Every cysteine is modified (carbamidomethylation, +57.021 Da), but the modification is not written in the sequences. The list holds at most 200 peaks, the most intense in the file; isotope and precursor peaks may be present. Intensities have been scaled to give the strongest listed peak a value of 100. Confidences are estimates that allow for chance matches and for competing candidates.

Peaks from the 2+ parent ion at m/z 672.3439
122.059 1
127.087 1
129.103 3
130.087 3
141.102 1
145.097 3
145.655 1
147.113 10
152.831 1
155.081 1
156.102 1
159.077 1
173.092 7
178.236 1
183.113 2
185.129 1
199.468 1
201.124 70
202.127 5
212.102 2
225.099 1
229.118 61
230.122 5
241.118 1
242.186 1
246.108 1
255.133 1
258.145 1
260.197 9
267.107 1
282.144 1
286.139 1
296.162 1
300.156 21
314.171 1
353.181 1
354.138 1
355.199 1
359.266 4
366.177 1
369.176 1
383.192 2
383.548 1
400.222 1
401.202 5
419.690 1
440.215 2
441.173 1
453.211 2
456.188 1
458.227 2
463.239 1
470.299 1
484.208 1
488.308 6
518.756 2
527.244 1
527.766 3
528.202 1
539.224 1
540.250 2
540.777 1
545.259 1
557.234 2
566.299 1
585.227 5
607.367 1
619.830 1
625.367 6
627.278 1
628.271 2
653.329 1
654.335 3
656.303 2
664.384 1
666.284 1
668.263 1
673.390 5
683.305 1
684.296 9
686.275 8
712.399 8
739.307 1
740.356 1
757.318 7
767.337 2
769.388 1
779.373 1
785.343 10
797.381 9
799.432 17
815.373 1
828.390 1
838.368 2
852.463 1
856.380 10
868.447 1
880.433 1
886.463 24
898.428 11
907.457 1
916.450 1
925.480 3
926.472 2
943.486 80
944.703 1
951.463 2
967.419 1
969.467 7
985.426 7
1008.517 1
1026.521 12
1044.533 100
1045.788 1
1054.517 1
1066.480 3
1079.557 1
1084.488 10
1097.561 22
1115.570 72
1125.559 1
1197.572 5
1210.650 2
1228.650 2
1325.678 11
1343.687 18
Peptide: DLATGSSSHEVLK
Estimated confidence: 0.99
Modifications: none
Molecular formula: C56H94N16O22
Theoretical neutral mass: 1342.6729 Da
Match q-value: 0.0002
Labelled peaks:
1044.53: y10
943.49: y9
1115.57: y11
201.12: a2
229.12: b2
886.46: y8
1097.56: y11-H2O
300.16: b3
1343.69: prec
799.43: y7
1026.52: y10-H2O
856.38: b9
147.11: y1
1084.49: b11
260.20: y2
712.40: y6
173.09: AT internal
985.43: b10
625.37: y5
488.31: y4
401.20: b4
1197.57: b12
230.12: b2+i
202.13: a2+i
359.27: y3
130.09: y1-NH3
145.10: AT-CO internal
129.10: y1-H2O
925.48: y9-H2O
1066.48: b11-H2O
440.22: b5-H2O
1210.65: y12-H2O
838.37: b9-H2O
383.19: b4-H2O
1228.65: y12
458.23: b5
453.21: SHEV internal
441.17: SSHE internal
366.18: HEV internal
967.42: b10-H2O
159.08: TG internal
527.24: b6-H2O
400.22: y7(2+)
354.14: SHE internal
828.39: a9
242.19: y2-H2O
282.14: b3-H2O
470.30: y4-H2O
868.45: y8-H2O
484.21: b10-H2O(2+)
545.26: b6
267.11: HE internal
246.11: TGS internal
225.10: SH internal
185.13: LA internal
463.24: y9-H2O(2+)
419.69: b9-H2O(2+)
155.08: AT-H2O internal

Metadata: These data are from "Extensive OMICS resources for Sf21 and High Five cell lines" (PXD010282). Species listed for the study: Spodoptera frugiperda and Trichoplusia ni. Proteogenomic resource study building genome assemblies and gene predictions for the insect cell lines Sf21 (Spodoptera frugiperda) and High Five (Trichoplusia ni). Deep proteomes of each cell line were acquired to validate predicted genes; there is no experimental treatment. Protease for the digest: trypsin. The software merged each recognised isotope cluster into one peak at charge 1.